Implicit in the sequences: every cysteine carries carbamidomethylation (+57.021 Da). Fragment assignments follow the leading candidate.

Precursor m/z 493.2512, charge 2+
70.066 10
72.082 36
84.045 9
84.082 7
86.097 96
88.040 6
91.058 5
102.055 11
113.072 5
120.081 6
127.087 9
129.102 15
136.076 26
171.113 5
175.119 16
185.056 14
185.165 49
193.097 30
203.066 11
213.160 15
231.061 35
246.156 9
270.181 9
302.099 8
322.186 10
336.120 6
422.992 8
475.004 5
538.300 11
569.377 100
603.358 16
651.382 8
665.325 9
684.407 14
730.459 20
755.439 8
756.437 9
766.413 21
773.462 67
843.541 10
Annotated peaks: y1 (175.119) | y2 (246.156) | y5 (569.377) | y6 (684.407) | y7 (755.439) | b2 (231.061) | b3 (302.099) | a1 (88.040) | a2 (203.066) | imm P (70.066) | imm L/I (86.097)
Match: DDADPLLAR (prob. 99%)
Modified residues: none; Intensity explained: 41%; Bonds covered: 5 of 8; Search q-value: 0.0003; Neutral mass: 984.488 Da

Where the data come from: This sample is of Pseudomonas aeruginosa BWHPSA046 origin. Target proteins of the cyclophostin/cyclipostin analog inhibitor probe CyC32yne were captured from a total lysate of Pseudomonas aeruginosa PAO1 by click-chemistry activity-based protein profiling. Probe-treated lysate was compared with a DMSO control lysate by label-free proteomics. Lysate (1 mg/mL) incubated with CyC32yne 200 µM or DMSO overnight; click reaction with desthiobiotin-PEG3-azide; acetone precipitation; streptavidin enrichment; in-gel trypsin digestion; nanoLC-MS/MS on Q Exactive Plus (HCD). Conditions of this sample: strain: PAO1; material: total cell lysate; extract: streptavidin enrichment of desthiobiotin-clicked proteins. Protein digestion was performed with trypsin. The spectra were recorded on Q Exactive Plus. The software merged each recognised isotope cluster into one peak at charge 1.